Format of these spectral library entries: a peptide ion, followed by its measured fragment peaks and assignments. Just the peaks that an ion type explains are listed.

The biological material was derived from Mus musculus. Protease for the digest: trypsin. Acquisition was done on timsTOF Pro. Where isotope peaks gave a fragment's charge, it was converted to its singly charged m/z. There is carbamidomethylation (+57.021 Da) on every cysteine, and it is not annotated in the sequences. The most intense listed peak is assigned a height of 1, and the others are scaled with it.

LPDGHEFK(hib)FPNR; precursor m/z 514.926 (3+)
<pre>
1542.768 1.000 [prec]
1429.686 0.777 [y11]
1332.632 0.145 [y10]
533.281 0.072 [y4]
609.308 0.039 [y9(2+)]
386.215 0.036 [y3]
894.481 0.020 [y6]
579.286 0.018 [b9(2+)]
508.918 0.018 [prec-H2O(3+)]
649.291 0.015 [b6]
657.814 0.013 [y10-H2O(2+)]
706.339 0.013 [y11-H2O(2+)]
1023.519 0.012 [y7]
683.275 0.012 [PDGHEF internal]
796.356 0.012 [b7]
</pre>
Chance of being right: 90%